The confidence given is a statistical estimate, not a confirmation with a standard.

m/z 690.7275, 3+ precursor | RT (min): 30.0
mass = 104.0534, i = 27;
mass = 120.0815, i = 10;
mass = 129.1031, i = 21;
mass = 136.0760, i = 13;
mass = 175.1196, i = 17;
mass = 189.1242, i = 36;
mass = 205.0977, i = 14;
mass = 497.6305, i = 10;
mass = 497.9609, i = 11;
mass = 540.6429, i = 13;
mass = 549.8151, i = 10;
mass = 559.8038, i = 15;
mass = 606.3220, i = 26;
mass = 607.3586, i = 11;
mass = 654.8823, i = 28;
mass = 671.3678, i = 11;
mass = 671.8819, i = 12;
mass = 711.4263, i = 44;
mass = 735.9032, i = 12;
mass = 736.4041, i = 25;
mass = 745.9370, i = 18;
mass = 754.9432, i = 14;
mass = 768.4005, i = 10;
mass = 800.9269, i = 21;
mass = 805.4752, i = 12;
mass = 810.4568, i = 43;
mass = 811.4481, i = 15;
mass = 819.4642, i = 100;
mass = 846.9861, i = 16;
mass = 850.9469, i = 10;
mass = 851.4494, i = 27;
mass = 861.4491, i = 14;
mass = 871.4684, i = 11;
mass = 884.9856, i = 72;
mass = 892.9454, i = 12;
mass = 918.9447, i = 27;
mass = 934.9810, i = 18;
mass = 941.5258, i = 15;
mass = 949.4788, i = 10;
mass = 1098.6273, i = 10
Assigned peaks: y2 = 189.1242; b10 = 1098.6273; b10^2+ = 549.8151; b12^2+ = 654.8823; b13^2+ = 711.4263; b14^2+ = 754.9432; b15^2+ = 819.4642; b16^2+ = 884.9856; b17^2+ = 941.5258; b14-18^2+ = 745.9370; b15-18^2+ = 810.4568; imm(M) = 104.0534
Peptide candidates:
1. KVNIVVHGHNPLLSEMIVA (0.90)
Modified residues: none | Calculated mass: 2069.1456 Da | Error: +7.3 ppm | Share of listed intensity explained: 50% | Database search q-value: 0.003 | From protein: Carbon monoxide dehydrogenase (SAMN02745219_00981, A0A1M6DNC7) | Location: 276-294 | Precursor neutral mass: 2069.161 Da | Specificity: one end was not made by the enzyme

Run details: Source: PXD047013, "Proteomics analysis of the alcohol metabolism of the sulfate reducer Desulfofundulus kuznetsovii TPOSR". Sample from Desulfofundulus sp. TPOSR. Experimental condition: strain: TPOSR (DSM 110707); genome: GCF_011393055.1; material: cells; treatment: lactate (20 mM) as electron donor; time: mid-exponential phase. Protease: trypsin. The mass spectrometer used was Orbitrap Exploris 480, with HCD as the fragmentation method.